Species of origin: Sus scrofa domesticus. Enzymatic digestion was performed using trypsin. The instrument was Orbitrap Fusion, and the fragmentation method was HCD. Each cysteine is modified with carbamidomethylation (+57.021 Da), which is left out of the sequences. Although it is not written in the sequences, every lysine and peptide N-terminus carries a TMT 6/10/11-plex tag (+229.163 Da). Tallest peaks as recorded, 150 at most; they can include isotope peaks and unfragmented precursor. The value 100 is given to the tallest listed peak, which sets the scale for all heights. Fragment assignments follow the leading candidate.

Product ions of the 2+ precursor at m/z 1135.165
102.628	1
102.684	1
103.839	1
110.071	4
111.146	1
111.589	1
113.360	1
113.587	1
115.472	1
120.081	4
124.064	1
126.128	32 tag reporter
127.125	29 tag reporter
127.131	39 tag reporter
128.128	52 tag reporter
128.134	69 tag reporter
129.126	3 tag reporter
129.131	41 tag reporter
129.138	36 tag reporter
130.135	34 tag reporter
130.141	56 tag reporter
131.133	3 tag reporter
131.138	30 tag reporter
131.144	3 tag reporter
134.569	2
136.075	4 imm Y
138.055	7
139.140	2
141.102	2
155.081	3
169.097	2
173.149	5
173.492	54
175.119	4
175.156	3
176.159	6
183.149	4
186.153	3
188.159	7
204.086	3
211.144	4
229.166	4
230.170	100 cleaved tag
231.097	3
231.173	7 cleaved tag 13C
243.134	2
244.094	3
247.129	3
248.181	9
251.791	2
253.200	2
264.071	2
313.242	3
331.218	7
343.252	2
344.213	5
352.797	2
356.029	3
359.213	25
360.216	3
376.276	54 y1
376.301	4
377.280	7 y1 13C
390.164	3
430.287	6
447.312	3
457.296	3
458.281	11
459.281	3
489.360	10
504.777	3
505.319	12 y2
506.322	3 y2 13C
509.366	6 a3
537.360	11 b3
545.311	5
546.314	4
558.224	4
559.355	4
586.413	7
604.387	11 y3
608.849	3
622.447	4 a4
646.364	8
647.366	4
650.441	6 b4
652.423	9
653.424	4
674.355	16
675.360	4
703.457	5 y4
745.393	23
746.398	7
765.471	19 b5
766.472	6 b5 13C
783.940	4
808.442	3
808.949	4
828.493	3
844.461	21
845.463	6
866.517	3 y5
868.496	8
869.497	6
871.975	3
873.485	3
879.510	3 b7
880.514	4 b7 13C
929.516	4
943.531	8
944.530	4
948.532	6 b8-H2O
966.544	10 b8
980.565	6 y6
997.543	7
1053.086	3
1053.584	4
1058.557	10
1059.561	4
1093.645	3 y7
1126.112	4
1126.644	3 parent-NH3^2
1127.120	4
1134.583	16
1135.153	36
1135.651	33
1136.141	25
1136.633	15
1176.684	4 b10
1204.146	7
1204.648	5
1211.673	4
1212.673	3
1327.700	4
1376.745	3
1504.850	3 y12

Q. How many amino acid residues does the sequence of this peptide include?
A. 17 residues in total.

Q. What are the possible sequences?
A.
#1 PPIIDGGSPIINYVVEK (0.99)

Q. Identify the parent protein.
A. Titin (A0A480SN35), residues 14584 to 14600; the same sequence is also encoded elsewhere (other genes: 19).